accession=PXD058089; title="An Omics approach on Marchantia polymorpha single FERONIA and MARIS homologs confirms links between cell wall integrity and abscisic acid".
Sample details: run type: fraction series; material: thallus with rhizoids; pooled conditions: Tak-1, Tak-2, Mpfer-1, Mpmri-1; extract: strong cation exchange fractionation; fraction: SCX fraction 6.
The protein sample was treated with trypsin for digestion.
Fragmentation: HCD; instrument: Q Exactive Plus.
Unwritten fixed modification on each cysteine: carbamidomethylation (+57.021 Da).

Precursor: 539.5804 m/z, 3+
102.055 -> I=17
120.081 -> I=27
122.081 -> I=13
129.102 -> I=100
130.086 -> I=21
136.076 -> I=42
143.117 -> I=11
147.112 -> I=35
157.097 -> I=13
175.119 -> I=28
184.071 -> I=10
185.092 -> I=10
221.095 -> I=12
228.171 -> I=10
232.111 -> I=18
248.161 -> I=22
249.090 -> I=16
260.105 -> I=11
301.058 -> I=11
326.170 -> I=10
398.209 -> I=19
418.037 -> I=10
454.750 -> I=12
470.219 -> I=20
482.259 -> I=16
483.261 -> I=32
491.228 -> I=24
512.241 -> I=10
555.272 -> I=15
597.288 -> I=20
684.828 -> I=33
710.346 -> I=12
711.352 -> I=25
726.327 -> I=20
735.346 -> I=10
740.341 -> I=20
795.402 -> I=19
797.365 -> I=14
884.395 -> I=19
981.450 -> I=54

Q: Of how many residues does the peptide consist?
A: 14 residues long.

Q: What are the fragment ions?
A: y1-18 = 129.10 | y9 = 981.45 | y1 = 147.11 | y12(2+) = 684.83 | imm. F = 120.08 | y9(2+) = 491.23 | y2 = 248.16 | y1-17 = 130.09 | y5 = 597.29 | y6 = 726.33 | y8 = 884.40 | int. CV-28 = 232.11 | imm. E = 102.06 | y4 = 482.26 | b2 = 249.09 | y10(2+) = 555.27 | y7 = 797.37 | a2 = 221.10 | int. CV = 260.11 | int. VK = 228.17 | y13(2+) = 735.35 | b2-64 = 185.09

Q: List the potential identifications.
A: M(+15.99)TCVKPSAEDSFTK - 99%